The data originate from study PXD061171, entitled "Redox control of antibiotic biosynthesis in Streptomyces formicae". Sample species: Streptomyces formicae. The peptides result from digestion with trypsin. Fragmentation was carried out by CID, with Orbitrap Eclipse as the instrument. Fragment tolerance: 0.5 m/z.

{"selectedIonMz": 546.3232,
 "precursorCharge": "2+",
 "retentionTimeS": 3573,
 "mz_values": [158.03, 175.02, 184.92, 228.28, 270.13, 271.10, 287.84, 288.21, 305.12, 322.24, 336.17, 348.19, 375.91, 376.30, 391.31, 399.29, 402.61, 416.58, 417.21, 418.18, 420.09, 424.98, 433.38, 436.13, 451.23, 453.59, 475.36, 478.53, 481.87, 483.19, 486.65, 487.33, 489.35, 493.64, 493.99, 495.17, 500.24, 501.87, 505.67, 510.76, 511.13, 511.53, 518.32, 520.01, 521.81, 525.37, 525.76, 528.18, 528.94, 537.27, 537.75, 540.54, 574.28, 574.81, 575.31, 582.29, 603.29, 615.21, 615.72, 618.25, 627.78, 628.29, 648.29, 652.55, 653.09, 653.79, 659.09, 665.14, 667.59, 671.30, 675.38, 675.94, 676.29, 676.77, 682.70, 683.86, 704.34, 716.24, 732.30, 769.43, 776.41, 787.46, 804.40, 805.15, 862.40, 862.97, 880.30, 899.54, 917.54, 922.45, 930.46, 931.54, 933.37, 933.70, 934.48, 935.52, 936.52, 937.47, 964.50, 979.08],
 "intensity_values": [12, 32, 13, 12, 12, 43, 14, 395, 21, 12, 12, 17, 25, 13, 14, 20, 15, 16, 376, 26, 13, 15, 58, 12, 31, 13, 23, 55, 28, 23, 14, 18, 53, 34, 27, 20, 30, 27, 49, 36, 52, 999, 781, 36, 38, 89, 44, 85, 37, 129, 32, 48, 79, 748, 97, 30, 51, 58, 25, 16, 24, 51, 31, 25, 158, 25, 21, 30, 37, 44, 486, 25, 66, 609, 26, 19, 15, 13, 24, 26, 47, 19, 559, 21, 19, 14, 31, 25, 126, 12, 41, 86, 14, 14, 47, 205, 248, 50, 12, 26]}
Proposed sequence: [+304.2071]-ALADELR (confidence 85%)
Modifications: a TMTpro tag on the N-terminus | Precursor mass error: +1.0 ppm | Backbone bonds with an ion: 4 of 6 | Precursor neutral mass: 1090.632 Da | Order not fixed by the main ion series: A1-L2, A3-D4
Peak labels: 175.02 y1; 288.21 y2; 399.29 y3-H2O; 417.21 y3; 418.18 y3 13C; 489.35 b2; 537.27 precursor-H2O 2+; 603.29 y5; 675.38 b4; 776.41 a5; 804.40 b5; 899.54 b6-H2O; 917.54 b6